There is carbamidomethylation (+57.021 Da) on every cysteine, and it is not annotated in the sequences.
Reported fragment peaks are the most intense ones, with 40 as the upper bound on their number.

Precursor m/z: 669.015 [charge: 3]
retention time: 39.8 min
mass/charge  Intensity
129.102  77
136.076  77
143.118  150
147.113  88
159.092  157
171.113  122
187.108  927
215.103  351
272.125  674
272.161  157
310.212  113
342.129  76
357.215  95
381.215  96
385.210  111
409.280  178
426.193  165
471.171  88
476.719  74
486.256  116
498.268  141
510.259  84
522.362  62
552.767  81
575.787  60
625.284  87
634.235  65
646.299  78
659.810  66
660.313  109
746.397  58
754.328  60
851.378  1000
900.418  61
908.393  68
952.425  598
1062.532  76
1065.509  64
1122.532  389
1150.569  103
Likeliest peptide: TQICHQVSVNVQLPPER
Confidence: 0.60
Neutral mass: 2004.023 Da
Ion assignments:
y4	498.268

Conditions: The sample: organism: Metallosphaera javensis; material: whole cells; treatment: none (host monoculture). Digestion protease: trypsin. Instrument used: Orbitrap Exploris 480. Fragmentation used: HCD.